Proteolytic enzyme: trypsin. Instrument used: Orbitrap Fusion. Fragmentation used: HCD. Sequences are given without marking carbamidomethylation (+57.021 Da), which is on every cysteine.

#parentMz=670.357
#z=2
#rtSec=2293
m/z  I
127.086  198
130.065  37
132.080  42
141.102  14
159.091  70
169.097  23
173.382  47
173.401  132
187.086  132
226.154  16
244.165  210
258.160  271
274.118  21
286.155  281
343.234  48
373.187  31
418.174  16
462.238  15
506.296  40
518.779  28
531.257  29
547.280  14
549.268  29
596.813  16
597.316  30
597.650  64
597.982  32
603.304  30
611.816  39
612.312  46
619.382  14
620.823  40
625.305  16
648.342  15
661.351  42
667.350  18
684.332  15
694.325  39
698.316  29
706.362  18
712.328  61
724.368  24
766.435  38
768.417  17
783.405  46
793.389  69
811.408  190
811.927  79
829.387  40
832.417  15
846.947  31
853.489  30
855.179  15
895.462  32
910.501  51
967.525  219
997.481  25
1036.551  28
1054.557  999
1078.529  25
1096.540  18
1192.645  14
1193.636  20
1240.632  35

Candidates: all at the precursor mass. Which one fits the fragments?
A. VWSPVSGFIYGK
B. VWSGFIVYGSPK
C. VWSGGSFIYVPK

C = VWSGGSFIYVPK.

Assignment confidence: 0.99
Peak annotations:
244.17 → y2
343.23 → y3
506.30 → y4
619.38 → y5
853.49 → y7
910.50 → y8
967.53 → y9
1054.56 → y10
1240.63 → y11
620.82 → y11++
286.16 → b2
373.19 → b3
997.48 → b9
1096.54 → b10
226.15 → y2-H2O
1036.55 → y10-H2O
518.78 → y10-H2O++
611.82 → y11-H2O++
612.31 → y11-NH3++
1078.53 → b10-H2O
258.16 → a2
661.35 → precursor-H2O++
274.12 → WS internal
159.09 → immonium W